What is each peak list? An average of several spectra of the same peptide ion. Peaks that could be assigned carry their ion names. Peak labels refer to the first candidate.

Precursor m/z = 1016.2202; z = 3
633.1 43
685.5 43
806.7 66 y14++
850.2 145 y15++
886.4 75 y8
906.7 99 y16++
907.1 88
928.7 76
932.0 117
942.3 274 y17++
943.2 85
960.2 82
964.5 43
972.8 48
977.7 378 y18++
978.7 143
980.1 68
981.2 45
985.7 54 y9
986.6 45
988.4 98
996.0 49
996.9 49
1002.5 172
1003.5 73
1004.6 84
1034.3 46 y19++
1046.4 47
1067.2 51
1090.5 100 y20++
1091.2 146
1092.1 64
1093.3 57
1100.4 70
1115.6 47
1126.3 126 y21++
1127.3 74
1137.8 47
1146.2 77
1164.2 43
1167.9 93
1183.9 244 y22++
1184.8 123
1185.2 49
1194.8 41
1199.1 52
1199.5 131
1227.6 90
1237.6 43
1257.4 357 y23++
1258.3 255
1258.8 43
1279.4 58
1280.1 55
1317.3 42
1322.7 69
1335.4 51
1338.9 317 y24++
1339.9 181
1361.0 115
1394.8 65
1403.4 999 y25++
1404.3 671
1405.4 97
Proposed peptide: LQEYFDALIAAISELEVRVPASETILR (0.99)
Mods: none
Elemental formula: C138H224N34O43
Explained intensity: 42%
Stretches of unproven order: L1-Q2, E14-R18, P20-R27

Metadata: Organism: Gallus gallus. Fragmentation used: CID. Low-resolution MS/MS; allow 0.5 m/z on fragment masses.